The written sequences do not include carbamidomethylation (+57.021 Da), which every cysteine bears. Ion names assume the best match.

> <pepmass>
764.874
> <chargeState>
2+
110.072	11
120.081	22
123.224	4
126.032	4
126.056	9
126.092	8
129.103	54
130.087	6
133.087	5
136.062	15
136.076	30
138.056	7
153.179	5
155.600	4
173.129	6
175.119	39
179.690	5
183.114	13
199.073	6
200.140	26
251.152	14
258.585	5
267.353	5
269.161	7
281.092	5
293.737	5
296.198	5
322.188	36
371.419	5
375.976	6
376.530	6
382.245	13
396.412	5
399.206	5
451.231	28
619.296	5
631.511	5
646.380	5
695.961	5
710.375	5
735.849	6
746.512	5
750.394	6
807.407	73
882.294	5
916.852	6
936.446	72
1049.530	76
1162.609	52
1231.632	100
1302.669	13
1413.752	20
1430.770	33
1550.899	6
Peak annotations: {"y1 +R": 175.119, "y2 +F": 322.188, "y3 +E": 451.231, "y7": 807.407, "y8 +E": 936.446, "y9 +L": 1049.530, "y10 +I": 1162.609, "b2 +KA": 200.140, "y11-H3PO4": 1231.632, "y12-H3PO4": 1302.669, "b2-NH3": 183.114, "b3-H3PO4": 269.161, "b4-H3PO4": 382.245, "internal-S[Phospho]I": 281.092, "imm. F": 120.081}
Putative peptide: KAS[Phospho]ILEGLADEFR
Confidence: 0.99
Mods: phosphorylation on S3 | Formula: C64H106N17O24P | Calculated mass: 1527.7334 Da | Matched intensity: 62% | Cleavages seen: 8 of 12 | Residues whose order the peaks leave open: K1-A2, G7-D10

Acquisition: The origin of the sample is Exaiptasia diaphana. Protein cleavage by trypsin. Where isotope peaks gave a fragment's charge, it was converted to its singly charged m/z.